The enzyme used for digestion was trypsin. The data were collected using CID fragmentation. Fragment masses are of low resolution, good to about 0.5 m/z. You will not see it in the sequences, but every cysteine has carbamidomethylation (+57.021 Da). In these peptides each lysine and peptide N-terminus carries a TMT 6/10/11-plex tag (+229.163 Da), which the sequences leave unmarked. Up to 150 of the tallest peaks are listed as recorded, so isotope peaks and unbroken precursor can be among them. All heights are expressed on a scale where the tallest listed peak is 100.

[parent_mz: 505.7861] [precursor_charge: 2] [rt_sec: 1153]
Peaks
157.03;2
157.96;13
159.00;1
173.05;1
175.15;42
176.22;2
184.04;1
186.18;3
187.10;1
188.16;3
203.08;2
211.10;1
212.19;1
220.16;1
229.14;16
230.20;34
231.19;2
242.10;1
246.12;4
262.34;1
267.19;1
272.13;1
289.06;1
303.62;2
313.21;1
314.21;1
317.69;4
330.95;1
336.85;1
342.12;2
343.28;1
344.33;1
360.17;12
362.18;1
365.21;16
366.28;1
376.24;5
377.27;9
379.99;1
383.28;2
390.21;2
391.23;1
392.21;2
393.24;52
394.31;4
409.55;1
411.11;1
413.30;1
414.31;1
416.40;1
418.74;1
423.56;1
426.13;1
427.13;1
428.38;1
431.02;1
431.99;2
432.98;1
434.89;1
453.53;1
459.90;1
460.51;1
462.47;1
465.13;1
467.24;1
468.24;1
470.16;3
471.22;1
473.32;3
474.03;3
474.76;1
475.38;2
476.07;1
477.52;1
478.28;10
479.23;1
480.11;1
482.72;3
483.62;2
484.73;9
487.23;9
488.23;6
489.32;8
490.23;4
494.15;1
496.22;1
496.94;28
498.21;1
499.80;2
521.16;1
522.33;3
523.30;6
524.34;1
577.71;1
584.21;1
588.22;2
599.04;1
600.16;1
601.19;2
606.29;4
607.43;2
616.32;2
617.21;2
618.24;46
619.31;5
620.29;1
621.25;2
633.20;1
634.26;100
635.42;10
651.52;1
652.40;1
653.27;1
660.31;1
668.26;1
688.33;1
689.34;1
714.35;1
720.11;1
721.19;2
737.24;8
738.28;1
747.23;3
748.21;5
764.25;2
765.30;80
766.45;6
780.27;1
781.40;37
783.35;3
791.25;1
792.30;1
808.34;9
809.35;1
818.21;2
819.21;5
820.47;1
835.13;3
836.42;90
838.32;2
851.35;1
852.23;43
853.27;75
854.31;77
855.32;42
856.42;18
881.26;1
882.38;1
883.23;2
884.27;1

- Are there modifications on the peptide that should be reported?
  No, there is none to report.

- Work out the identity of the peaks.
  y1 at 175.15, y2 at 246.12, y4 at 390.21, y6 at 634.26, y6++ at 317.69, b1 at 377.27, b3 at 621.25, b5 at 765.30, b6 at 836.42, y1-NH3 at 157.96, y2-NH3 at 229.14, y6-H2O at 616.32, b5-H2O at 747.23, a6 at 808.34, precursor-H2O++ at 496.94, y6 iso1 at 635.42, b5 iso1 at 766.45

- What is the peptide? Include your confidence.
  FLMGSAR [85%]

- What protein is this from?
  Transmembrane and coiled-coil domain-containing protein 3 (TMCO3, Q6UWJ1), residues 398 to 404.

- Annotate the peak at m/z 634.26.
  At m/z 634.26: y6, corresponding to the last 6 residues (LMGSAR), charge 1+.

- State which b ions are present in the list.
  b1, b3, b5 and b6.